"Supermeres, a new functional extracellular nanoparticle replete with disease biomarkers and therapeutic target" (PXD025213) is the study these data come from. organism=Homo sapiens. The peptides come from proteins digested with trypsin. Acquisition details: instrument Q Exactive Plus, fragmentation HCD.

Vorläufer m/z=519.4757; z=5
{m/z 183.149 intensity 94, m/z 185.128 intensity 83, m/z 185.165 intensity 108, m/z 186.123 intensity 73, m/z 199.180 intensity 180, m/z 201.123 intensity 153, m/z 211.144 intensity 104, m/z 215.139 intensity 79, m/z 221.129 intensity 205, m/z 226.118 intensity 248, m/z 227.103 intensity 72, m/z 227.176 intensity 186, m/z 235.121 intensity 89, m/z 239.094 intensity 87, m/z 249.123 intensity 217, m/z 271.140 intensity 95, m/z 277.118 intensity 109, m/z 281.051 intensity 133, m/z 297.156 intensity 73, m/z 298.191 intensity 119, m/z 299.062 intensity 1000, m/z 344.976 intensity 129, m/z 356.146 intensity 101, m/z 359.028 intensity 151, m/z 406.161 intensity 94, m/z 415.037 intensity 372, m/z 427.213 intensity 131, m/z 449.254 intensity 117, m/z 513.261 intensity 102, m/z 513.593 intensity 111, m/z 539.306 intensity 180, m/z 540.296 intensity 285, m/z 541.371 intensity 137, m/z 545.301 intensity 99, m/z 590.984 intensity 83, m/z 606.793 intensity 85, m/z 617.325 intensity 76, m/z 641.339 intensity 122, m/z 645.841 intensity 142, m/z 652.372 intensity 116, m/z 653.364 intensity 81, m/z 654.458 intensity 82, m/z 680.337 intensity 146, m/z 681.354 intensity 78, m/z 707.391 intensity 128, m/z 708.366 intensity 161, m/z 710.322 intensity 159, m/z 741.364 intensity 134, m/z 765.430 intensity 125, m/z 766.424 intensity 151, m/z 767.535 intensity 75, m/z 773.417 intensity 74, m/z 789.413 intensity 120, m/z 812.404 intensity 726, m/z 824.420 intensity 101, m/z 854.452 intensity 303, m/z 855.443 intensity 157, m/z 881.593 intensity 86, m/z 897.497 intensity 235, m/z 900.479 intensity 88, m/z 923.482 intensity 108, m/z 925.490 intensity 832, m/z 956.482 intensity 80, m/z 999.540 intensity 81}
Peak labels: 539.306 = y(5) | 900.479 = y(8) | 999.540 = y(9) | 645.841 = y(11)^2 | 681.354 = y(12)^2 | 773.417 = y(14)^2 | 590.984 = y(16)^3 | 710.322 = b(6)
Candidate: SPHPYQLPQALAPH[Carbamidomethyl]VDFVGGLHR
Match probability: 0.40